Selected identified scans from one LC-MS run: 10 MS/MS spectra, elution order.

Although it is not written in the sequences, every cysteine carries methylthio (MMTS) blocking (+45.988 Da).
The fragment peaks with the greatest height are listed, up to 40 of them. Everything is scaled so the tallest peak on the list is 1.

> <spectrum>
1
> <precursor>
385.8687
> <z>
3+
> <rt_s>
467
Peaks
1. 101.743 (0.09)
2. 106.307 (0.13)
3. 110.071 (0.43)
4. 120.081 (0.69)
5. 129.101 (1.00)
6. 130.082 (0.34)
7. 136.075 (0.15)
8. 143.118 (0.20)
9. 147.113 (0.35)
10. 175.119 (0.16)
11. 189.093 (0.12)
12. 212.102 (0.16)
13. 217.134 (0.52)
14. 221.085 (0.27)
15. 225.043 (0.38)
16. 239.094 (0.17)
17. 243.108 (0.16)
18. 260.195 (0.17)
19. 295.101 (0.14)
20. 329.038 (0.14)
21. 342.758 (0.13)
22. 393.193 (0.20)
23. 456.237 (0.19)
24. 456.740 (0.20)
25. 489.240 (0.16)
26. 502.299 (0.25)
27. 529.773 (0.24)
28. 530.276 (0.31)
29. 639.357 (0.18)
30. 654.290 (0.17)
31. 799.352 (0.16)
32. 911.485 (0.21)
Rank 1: PFGNTHNQLK [99%]
Precursor neutral mass: 1154.584 Da
Identified fragments: 110.071 [H immonium], 120.081 [F immonium], 129.101 [y1-H2O], 147.113 [y1], 217.134 [a2], 243.108 [int. NQ], 260.195 [y2], 456.237 [y8++], 456.740 [y8++ M+1], 502.299 [y4], 529.773 [y9++], 530.276 [y9++ M+1], 639.357 [y5], 654.290 [b6], 911.485 [y8]

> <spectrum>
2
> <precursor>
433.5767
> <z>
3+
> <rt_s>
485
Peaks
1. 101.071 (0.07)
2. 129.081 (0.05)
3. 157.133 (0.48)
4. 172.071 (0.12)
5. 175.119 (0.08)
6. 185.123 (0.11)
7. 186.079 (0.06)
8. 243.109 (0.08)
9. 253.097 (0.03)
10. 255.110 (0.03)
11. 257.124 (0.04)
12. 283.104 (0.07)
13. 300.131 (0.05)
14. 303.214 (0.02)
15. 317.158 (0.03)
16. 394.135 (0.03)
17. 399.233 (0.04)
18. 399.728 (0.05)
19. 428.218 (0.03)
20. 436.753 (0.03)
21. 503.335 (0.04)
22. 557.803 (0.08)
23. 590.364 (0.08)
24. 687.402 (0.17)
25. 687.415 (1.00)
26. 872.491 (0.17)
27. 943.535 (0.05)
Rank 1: ALGNAGQPSSIKR [99%]
Precursor neutral mass: 1297.708 Da
Identified fragments: 101.071 [Q immonium], 157.133 [a2], 172.071 [int. GN], 175.119 [y1], 243.109 [int. GNA], 257.124 [int. AGQ], 300.131 [int. GNAG], 303.214 [y2], 399.233 [y7-H2O++], 399.728 [y7-NH3++], 436.753 [y8++], 503.335 [y4], 557.803 [y11++], 590.364 [y5], 687.415 [y6], 872.491 [y8], 943.535 [y9]

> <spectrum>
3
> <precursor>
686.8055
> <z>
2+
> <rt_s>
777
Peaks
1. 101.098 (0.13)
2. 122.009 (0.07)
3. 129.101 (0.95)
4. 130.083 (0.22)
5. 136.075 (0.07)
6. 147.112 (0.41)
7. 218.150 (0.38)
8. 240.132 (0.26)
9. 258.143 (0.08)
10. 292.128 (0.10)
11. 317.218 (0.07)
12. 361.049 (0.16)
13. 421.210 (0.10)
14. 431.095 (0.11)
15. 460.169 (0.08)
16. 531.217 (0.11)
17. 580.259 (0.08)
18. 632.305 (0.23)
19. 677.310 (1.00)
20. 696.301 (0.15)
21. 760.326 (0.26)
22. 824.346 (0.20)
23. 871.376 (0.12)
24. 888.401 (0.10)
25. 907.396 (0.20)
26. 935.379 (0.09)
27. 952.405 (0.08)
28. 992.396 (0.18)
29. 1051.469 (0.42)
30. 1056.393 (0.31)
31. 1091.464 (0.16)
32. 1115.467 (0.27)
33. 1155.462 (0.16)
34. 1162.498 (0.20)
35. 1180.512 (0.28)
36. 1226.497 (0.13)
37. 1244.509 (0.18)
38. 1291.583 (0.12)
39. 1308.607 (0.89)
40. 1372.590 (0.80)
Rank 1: KEYQM[+15.9949]PGGCVAK [99%]
Precursor neutral mass: 1371.596 Da
Identified fragments: 129.101 [y1-H2O], 136.075 [Y immonium], 147.112 [y1], 218.150 [y2], 240.132 [b2-H2O], 258.143 [b2], 292.128 [int. YQ], 317.218 [y3], 421.210 [b3], 460.169 [int. PGGCV], 580.259 [y6], 632.305 [b5-CH4SO], 677.310 [y7], 696.301 [b5], 824.346 [y8], 888.401 [y9-CH4SO], 907.396 [b8], 935.379 [y9-NH3], 952.405 [y9], 992.396 [b9-CH4SO], 1051.469 [y10-CH4SO], 1056.393 [b9], 1091.464 [b10-CH4SO], 1115.467 [y10], 1155.462 [b10], 1162.498 [b11-CH4SO], 1180.512 [y11-CH4SO], 1226.497 [b11], 1244.509 [y11]

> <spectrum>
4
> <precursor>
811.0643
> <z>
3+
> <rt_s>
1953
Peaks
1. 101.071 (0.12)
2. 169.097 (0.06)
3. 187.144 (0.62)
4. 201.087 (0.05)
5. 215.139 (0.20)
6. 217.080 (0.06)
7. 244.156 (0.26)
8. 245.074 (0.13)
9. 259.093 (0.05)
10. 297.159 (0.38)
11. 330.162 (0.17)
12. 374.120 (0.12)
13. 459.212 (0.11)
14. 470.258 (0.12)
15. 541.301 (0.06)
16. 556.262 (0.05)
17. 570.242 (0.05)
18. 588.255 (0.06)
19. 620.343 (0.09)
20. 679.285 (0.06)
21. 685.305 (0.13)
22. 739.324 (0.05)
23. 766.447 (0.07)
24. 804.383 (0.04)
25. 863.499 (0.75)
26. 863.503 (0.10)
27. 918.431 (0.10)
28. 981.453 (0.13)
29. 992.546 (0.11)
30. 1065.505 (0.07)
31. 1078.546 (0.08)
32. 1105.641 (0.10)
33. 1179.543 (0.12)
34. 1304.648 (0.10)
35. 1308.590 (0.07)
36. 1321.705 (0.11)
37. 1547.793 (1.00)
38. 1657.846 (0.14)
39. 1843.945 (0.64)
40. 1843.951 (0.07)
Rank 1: TLDEEPAQPESELEPPKAPEPK [99%]
Precursor neutral mass: 2430.171 Da
Identified fragments: 101.071 [Q immonium], 169.097 [int. PA], 187.144 [a2], 215.139 [b2], 259.093 [int. EE], 297.159 [int. PAQ], 330.162 [b3], 374.120 [int. DEE], 459.212 [b4], 470.258 [y4], 541.301 [y5], 556.262 [int. PESEL], 570.242 [b5-H2O], 588.255 [b5], 620.343 [int. PPKAPE], 685.305 [b6], 766.447 [y7], 863.499 [y8], 981.453 [b9], 992.546 [y9], 1105.641 [y10], 1321.705 [y12], 1547.793 [y14], 1657.846 [y15-H2O], 1843.945 [y17]

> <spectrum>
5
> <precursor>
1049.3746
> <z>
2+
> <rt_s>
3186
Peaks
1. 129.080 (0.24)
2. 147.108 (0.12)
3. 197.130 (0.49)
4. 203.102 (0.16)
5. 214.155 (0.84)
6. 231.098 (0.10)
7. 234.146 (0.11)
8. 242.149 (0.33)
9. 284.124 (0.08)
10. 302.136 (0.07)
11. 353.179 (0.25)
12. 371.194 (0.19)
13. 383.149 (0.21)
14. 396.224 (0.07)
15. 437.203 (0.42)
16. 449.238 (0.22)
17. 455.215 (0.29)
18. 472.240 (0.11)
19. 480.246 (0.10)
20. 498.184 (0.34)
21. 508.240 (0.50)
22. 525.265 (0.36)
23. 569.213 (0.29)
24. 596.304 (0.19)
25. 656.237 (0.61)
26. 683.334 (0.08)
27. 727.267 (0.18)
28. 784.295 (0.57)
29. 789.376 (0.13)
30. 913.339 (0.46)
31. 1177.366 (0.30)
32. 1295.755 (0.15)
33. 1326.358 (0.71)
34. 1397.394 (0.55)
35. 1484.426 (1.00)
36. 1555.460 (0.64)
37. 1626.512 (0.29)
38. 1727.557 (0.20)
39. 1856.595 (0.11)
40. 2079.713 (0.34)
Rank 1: QIETAASACCDEGASADCSK [99%]
Precursor neutral mass: 2096.735 Da
Identified fragments: 203.102 [int. ET-CO], 214.155 [a2], 231.098 [int. ET], 234.146 [y2], 242.149 [b2], 284.124 [int. ETA-H2O], 302.136 [int. ETA], 353.179 [b3-H2O], 371.194 [b3], 455.215 [b4-NH3], 472.240 [b4], 525.265 [b5-H2O], 569.213 [y5], 596.304 [b6-H2O], 656.237 [y6], 683.334 [b7-H2O], 727.267 [y7], 784.295 [y8], 913.339 [y9], 1177.366 [y11], 1326.358 [y12], 1397.394 [y13], 1484.426 [y14], 1555.460 [y15], 1626.512 [y16], 1727.557 [y17], 1856.595 [y18]

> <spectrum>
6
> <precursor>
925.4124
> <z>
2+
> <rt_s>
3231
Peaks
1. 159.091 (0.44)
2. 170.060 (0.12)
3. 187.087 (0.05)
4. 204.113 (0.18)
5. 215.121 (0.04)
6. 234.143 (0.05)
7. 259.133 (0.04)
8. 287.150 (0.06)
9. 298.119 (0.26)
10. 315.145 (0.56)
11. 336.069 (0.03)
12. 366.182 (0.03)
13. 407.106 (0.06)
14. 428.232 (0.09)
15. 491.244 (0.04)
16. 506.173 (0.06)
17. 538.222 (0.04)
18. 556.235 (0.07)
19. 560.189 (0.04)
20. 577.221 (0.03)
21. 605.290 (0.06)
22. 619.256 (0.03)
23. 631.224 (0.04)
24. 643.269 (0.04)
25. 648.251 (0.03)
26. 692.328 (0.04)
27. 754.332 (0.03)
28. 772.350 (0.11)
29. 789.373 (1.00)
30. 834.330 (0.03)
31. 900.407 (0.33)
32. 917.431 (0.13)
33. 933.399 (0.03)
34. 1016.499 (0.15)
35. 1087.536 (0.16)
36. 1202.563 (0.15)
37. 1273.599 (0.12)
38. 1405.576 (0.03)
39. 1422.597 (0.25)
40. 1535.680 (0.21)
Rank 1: WQICADAVQPSNQESK [99%]
Precursor neutral mass: 1848.810 Da
Identified fragments: 159.091 [W immonium], 234.143 [y2], 287.150 [a2], 298.119 [b2-NH3], 315.145 [b2], 336.069 [int. CAD], 407.106 [int. CADA], 428.232 [b3], 491.244 [y4], 556.235 [int. PSNQE], 577.221 [b4], 605.290 [y5], 643.269 [int. PSNQES], 692.328 [y6], 772.350 [y7-NH3], 789.373 [y7], 834.330 [b7], 900.407 [y8-NH3], 917.431 [y8], 933.399 [b8], 1016.499 [y9], 1087.536 [y10], 1202.563 [y11], 1273.599 [y12], 1405.576 [y13-NH3], 1422.597 [y13], 1535.680 [y14]

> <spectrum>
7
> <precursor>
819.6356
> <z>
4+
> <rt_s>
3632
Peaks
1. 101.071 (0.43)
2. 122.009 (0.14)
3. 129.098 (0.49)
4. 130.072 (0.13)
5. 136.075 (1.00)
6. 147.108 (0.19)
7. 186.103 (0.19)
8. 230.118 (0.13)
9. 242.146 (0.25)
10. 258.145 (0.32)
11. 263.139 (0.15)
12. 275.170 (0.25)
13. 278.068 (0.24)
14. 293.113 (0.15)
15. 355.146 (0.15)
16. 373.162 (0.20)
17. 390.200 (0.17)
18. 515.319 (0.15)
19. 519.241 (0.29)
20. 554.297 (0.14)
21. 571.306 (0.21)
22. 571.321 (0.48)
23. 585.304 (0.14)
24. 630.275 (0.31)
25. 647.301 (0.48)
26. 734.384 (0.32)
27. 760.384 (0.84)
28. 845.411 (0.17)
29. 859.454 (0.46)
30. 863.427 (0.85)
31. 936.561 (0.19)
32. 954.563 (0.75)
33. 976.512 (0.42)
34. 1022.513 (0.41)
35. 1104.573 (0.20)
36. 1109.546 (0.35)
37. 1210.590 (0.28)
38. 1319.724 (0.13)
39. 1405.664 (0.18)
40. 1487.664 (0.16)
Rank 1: KTQNVYELQEDGVQGVCQTSYVIQEDQK [99%]
Precursor neutral mass: 3274.513 Da
Identified fragments: 101.071 [Q immonium], 136.075 [Y immonium], 258.145 [y2-NH3], 263.139 [int. VY], 275.170 [y2], 293.113 [int. YE], 390.200 [y3], 519.241 [y4], 554.297 [b5-NH3], 571.321 [b5], 630.275 [y5-NH3], 647.301 [y5], 734.384 [b6], 760.384 [y6], 845.411 [b15++], 859.454 [y7], 863.427 [b7], 976.512 [b8], 1022.513 [y8], 1104.573 [b9], 1109.546 [y9], 1210.590 [y10], 1405.664 [b12], 1487.664 [y12]

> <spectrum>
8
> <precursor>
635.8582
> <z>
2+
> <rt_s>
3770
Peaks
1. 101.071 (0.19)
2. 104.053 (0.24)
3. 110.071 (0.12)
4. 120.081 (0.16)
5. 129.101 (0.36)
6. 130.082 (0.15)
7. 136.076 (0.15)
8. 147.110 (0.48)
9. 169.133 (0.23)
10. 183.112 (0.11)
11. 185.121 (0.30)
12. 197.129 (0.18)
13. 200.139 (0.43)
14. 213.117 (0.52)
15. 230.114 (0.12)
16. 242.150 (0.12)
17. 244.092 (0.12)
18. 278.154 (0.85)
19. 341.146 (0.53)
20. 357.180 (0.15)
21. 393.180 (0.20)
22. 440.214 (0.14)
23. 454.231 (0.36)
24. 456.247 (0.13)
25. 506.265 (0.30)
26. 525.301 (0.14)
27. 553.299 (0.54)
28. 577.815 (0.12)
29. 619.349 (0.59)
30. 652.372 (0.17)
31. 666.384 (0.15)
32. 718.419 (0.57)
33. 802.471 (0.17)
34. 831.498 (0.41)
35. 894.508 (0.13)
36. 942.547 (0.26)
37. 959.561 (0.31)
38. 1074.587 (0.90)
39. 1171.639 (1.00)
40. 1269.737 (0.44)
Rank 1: VPDQLVILDMK [99%]
Precursor neutral mass: 1269.702 Da
Identified fragments: 101.071 [Q immonium], 104.053 [M immonium], 129.101 [y1-H2O], 169.133 [a2], 197.129 [b2], 242.150 [int. QL], 244.092 [int. DQ], 278.154 [y2], 341.146 [int. PDQ], 357.180 [int. DQL], 393.180 [y3], 440.214 [b4], 454.231 [int. PDQL], 456.247 [int. DQLV], 506.265 [y4], 525.301 [a5], 553.299 [b5], 577.815 [y10-NH3++], 619.349 [y5], 652.372 [b6], 666.384 [int. PDQLVI], 718.419 [y6], 831.498 [y7], 959.561 [y8], 1074.587 [y9], 1171.639 [y10]

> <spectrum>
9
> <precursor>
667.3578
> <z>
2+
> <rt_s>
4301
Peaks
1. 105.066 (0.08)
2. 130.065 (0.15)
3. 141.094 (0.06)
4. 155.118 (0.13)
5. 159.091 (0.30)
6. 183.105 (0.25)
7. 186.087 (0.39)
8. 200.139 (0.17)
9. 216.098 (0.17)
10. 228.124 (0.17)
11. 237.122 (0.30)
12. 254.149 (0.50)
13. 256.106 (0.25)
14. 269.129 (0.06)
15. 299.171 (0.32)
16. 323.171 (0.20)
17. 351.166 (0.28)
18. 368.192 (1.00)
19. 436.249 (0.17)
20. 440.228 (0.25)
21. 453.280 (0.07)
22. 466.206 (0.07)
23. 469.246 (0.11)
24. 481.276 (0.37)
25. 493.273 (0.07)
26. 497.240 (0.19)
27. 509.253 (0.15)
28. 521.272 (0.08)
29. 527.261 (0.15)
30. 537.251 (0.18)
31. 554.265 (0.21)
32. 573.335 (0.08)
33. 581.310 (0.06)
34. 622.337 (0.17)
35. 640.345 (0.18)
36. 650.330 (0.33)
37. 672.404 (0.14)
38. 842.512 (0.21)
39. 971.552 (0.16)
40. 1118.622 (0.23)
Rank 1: SQFEGIVGDLIR [90%]
Precursor neutral mass: 1332.701 Da
Identified fragments: 216.098 [b2], 573.335 [y5], 672.404 [y6], 842.512 [y8], 971.552 [y9], 1118.622 [y10]

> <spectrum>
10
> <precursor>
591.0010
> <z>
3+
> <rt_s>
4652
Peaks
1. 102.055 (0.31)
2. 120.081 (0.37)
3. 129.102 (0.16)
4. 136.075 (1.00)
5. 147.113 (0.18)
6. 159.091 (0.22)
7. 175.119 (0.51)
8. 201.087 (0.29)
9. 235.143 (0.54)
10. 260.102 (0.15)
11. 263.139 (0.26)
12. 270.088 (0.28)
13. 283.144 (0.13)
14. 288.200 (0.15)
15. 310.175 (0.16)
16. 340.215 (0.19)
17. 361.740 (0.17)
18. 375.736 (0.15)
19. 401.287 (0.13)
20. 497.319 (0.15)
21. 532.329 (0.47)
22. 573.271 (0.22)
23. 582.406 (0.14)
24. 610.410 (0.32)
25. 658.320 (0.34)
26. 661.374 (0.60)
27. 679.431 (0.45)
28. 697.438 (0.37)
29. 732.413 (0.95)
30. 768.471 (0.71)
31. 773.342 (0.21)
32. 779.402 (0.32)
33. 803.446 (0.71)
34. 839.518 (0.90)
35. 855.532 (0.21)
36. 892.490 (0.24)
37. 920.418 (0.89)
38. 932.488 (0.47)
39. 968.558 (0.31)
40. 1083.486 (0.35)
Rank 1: RQVLLSAAEAAEMILR [99%]
Precursor neutral mass: 1769.981 Da
Identified fragments: 102.055 [E immonium], 175.119 [y1], 201.087 [int. AE], 288.200 [y2], 340.215 [b6-H2O++], 375.736 [b7-H2O++], 401.287 [y3], 497.319 [b4], 532.329 [y4], 582.406 [a5], 610.410 [b5], 661.374 [y5], 679.431 [b6-H2O], 697.438 [b6], 732.413 [y6], 768.471 [b7], 803.446 [y7], 839.518 [b8], 932.488 [y8], 968.558 [b9]

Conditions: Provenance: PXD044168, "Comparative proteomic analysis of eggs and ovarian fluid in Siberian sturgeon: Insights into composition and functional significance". The sample is from Acipenser baerii. Digestion was done with trypsin. Acquisition instrument: Orbitrap Exploris 480.